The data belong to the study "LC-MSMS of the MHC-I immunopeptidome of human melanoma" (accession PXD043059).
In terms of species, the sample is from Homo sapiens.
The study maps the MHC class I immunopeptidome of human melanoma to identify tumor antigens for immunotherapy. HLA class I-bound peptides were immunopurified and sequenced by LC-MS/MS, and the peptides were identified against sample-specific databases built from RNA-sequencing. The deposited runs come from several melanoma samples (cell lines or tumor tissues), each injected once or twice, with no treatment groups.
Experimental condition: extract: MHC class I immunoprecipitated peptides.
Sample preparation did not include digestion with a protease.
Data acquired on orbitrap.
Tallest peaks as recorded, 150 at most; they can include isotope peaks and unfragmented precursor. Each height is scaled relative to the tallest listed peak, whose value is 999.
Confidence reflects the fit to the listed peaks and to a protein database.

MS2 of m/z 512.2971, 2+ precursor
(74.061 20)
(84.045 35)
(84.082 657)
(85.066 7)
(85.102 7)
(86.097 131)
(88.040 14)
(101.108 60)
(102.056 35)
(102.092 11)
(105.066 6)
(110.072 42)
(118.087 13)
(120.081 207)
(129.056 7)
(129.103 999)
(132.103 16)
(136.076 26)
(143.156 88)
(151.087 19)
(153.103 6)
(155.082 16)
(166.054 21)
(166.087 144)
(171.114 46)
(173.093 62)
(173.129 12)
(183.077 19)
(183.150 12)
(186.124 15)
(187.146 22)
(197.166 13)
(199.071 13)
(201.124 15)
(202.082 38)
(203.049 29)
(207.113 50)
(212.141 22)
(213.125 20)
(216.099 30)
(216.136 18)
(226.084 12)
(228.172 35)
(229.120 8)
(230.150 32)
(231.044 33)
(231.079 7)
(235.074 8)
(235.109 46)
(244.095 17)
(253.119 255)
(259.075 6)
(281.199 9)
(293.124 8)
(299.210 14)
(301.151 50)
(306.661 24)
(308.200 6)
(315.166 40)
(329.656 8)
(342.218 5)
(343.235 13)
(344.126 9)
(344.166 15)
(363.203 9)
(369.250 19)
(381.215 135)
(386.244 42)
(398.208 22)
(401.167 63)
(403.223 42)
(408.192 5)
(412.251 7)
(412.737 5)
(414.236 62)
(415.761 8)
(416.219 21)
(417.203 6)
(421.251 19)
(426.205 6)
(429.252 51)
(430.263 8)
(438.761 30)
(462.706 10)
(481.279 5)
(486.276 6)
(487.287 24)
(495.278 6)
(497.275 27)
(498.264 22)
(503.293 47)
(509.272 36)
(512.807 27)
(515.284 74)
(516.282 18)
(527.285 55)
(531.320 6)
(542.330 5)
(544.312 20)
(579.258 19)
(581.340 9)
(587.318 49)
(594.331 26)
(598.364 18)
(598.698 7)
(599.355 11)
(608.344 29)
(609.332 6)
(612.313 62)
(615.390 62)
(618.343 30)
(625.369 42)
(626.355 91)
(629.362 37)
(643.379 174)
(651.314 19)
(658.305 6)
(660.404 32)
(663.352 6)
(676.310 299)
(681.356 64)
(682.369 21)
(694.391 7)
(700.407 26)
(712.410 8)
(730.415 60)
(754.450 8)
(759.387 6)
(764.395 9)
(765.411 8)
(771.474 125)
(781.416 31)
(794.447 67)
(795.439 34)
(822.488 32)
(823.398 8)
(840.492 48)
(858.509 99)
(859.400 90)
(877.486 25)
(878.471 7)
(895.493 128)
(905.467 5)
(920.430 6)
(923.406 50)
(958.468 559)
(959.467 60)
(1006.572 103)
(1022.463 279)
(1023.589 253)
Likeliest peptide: KTLSNVKSF [secure, 99%]
Modified residues: none | Chemical formula: C46H78N12O14 | Theoretical neutral mass: 1022.5760 Da | Matched intensity: 41% | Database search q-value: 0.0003 | Protein: Protein CIP2A (CIP2A, Q8TCG1) | Position in protein: 181-189 | Organism: Homo sapiens | Residues the ladder does not order: none
Fragment annotation: {"74.061": "imm T", "84.082": "imm K-NH3", "86.097": "imm L/I", "101.108": "a1", "120.081": "imm F", "166.087": "y1", "212.141": "b2-H2O", "213.125": "b2-NH3", "230.150": "b2", "235.109": "y2-H2O", "253.119": "y2", "301.151": "SNV internal", "315.166": "LSN internal", "342.218": "NVK internal", "343.235": "b3", "363.203": "y3-H2O", "381.215": "y3", "386.244": "b7^2+", "414.236": "LSNV internal", "416.219": "TLSN internal", "430.263": "b4", "503.293": "parent-H2O^2+", "527.285": "b5-NH3", "544.312": "b5", "594.331": "y5", "625.369": "b6-H2O", "626.355": "b6-NH3", "643.379": "b6", "663.352": "y6-H2O", "681.356": "y6", "754.450": "b7-NH3", "771.474": "b7", "794.447": "y7", "840.492": "b8-H2O", "858.509": "b8", "877.486": "y8-H2O", "878.471": "y8-NH3", "895.493": "y8", "1023.589": "parent"}